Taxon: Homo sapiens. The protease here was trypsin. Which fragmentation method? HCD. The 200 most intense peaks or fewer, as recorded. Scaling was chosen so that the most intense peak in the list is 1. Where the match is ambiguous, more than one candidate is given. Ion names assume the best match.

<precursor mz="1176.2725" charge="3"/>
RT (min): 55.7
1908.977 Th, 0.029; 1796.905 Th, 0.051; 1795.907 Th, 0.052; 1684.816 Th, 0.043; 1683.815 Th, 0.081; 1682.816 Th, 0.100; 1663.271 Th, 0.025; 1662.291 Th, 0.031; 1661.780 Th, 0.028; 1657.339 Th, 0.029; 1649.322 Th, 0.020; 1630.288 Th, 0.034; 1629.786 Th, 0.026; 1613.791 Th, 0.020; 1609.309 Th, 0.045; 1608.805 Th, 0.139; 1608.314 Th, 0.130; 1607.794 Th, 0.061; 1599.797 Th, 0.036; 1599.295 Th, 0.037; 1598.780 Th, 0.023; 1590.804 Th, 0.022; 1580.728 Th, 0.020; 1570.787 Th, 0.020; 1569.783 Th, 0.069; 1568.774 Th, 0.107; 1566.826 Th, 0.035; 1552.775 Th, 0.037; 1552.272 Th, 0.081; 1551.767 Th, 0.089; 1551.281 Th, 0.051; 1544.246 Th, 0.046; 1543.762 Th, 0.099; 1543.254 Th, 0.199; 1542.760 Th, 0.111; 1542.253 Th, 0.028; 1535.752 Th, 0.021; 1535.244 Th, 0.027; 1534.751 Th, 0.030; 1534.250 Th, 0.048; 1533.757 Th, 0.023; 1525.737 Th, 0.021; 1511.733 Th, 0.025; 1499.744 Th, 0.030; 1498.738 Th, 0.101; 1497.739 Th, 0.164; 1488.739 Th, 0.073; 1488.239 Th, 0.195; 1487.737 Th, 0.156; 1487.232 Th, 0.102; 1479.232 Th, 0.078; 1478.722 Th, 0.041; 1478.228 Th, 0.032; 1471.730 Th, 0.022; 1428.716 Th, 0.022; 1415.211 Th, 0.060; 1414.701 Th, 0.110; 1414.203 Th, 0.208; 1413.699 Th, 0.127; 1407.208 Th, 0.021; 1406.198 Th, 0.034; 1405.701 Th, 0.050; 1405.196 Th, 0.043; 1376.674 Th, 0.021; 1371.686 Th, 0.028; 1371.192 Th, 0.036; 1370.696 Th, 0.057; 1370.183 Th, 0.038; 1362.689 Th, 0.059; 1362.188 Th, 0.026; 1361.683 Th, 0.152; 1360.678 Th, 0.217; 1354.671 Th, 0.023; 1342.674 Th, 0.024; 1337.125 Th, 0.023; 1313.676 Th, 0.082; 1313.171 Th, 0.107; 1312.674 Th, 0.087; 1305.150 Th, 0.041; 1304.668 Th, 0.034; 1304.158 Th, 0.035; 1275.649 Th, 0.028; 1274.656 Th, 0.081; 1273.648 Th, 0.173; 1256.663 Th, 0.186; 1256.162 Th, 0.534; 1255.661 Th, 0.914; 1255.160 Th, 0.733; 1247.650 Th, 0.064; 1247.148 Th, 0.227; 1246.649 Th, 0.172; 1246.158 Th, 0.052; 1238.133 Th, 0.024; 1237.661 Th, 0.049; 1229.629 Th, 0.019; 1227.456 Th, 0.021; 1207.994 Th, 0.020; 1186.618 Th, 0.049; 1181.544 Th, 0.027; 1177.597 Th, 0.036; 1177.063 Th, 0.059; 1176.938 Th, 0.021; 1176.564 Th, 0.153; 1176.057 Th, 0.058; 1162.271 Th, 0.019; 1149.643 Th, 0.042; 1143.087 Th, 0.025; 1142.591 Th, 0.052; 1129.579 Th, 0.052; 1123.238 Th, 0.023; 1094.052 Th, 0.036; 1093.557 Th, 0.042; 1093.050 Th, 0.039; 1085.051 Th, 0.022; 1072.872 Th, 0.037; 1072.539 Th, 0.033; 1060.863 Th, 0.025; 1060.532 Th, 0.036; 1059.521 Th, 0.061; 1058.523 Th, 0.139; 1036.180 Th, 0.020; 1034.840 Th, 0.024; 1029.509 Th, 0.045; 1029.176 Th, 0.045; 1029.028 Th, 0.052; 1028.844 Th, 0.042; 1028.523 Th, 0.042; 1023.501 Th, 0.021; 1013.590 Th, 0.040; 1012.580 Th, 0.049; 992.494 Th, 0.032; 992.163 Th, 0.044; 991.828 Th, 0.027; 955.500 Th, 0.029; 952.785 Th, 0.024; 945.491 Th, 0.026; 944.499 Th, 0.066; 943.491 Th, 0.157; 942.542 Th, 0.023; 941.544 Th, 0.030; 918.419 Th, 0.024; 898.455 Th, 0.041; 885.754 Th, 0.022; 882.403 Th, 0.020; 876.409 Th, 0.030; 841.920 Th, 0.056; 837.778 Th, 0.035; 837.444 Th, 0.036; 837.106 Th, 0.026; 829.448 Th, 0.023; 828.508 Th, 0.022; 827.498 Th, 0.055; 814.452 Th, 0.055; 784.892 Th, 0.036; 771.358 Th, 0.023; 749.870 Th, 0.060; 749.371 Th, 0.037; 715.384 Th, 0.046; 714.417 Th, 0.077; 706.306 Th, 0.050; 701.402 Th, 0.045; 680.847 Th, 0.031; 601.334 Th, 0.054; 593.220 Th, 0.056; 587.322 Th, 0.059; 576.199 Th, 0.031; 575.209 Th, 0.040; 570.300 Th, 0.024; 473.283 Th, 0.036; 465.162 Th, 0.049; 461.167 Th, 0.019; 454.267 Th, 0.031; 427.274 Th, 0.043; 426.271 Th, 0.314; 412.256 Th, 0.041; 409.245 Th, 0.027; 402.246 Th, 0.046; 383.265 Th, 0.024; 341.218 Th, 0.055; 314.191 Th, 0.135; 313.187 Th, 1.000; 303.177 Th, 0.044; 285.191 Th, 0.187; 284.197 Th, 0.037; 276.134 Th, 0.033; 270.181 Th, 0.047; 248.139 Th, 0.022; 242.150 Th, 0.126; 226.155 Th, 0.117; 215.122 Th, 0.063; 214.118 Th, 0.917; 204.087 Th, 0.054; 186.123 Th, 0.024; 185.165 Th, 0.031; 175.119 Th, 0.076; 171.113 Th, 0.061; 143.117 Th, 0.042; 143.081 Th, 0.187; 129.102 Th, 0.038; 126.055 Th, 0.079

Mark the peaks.
- 175.119: y1
- 303.177: y2
- 402.246: y3
- 473.283: y4
- 587.322: y5
- 715.384: y6
- 814.452: y7
- 943.491: y8
- 1058.523: y9
- 1186.618: y10
- 1273.648: y11
- 1360.678: y12
- 680.847: y12++
- 1497.739: y13
- 749.371: y13++
- 1568.774: y14
- 784.892: y14++
- 1682.816: y15
- 841.920: y15++
- 1795.907: y16
- 898.455: y16++
- 1908.977: y17
- 1028.523: y18++
- 1093.050: y19++
- 1142.591: y20++
- 1255.160: y22++
- 1312.674: y23++
- 1370.183: y24++
- 1413.699: y25++
- 1487.232: y26++
- 1551.281: y27++
- 1607.794: y28++
- 1657.339: y29++
- 143.081: b1
- 214.118: b2
- 313.187: b3
- 426.271: b4
- 701.402: b6
- 1471.730: b13
- 570.300: y5-NH3
- 1246.158: y22-H2O++
- 1246.649: y22-NH3++
- 1304.158: y23-NH3++
- 1405.196: y25-NH3++
- 1478.228: y26-H2O++
- 1542.253: y27-H2O++
- 1542.760: y27-NH3++
- 186.123: a2
- 285.191: a3
- 143.117: int(AV-CO)
- 171.113: int(AV)
- 226.155: int(PK)
- 242.150: int(IQ)
- 248.139: int(QF-CO)
- 276.134: int(QF)
- 284.197: int(AVI)
- 341.218: int(VIQ)
- 412.256: int(AVIQ)
- 454.267: int(PKVE)
- 465.162: int(FSDD)
- 601.334: int(PKVEF)
- 714.417: int(PKVEFL)
- 215.122: b2 13C
- 314.191: b3 13C
- 427.274: b4 13C
- 749.870: y13++ 13C
- 944.499: y8 13C
- 1029.028: y18++ 13C
- 1059.521: y9 13C
- 1060.532: y9 13C2
- 1093.557: y19++ 13C
- 1094.052: y19++ 13C2
- 1143.087: y20++ 13C
- 1247.148: y22-NH3++ 13C
- 1247.650: y22-NH3++ 13C2
- 1255.661: y22++ 13C
- 1256.162: y22++ 13C2
- 1256.663: y22++ 13C3
- 1274.656: y11 13C
- 1275.649: y11 13C2
- 1304.668: y23-NH3++ 13C
- 1313.171: y23++ 13C
- 1313.676: y23++ 13C2
- 1361.683: y12 13C
- 1362.689: y12 13C2
- 1370.696: y24++ 13C
- 1371.192: y24++ 13C2
- 1371.686: y24++ 13C3
- 1405.701: y25-NH3++ 13C
- 1406.198: y25-NH3++ 13C2
- 1414.203: y25++ 13C
- 1414.701: y25++ 13C2
- 1415.211: y25++ 13C3
- 1478.722: y26-H2O++ 13C
- 1479.232: y26-H2O++ 13C2
- 1487.737: y26++ 13C
- 1488.239: y26++ 13C2
- 1488.739: y26++ 13C3
- 1498.738: y13 13C
- 1499.744: y13 13C2
- 1543.254: y27-NH3++ 13C
- 1543.762: y27-NH3++ 13C2
- 1569.783: y14 13C
- 1570.787: y14 13C2
- 1683.815: y15 13C
- 1684.816: y15 13C2
- 1796.905: y16 13C

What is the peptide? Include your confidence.
[Carbamyl]-VAVIQFSDDPKVEFLLNAHSSKDEVQNAVQR (confidence 0.99)